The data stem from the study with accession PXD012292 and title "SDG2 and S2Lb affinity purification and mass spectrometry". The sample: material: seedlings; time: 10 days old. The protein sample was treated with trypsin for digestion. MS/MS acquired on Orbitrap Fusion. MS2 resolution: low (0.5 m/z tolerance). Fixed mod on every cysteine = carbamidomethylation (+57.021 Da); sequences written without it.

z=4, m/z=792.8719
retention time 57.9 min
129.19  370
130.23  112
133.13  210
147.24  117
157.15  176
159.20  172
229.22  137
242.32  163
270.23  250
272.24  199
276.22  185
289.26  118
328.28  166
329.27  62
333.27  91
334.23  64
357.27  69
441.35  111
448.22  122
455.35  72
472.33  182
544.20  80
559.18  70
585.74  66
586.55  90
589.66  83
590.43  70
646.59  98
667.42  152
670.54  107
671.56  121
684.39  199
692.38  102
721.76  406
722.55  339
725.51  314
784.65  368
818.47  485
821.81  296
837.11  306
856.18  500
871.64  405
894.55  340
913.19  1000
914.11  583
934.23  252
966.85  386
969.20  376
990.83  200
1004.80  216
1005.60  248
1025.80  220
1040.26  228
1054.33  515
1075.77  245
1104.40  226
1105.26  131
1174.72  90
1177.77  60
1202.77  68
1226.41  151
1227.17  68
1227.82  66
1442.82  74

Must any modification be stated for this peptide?
Yes, it bears oxidation on M27.

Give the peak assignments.
147.24 [y1], 1174.72 [y10], 934.23 [y16 2+], 990.83 [y17 2+], 1040.26 [y18 2+], 1075.77 [y19 2+], 1104.40 [y20 2+], 1177.77 [y21 2+], 1226.41 [y22 2+], 837.11 [y23 3+], 856.18 [y24 3+], 894.55 [y25 3+], 913.19 [y26 3+], 966.85 [y27 3+], 157.15 [b2], 272.24 [b3], 242.32 [y2-H2O], 692.38 [b15-H2O 2+], 129.19 [a2 or y1-H2O], 1004.80 [y28 3+ or y8]

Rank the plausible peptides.
#1 GVDCGDGGPFGAVIVHNNEVVASCHNM[+15.9949]VLK (very strong, 99%)

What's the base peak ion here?
m/z 913.19 = y26 3+; the last 26 residues (GDGGPFGAVIVHNNEVVASCHNMVLK), charge 3+.

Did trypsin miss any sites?
Missed sites: 0.

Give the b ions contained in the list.
b2 and b3.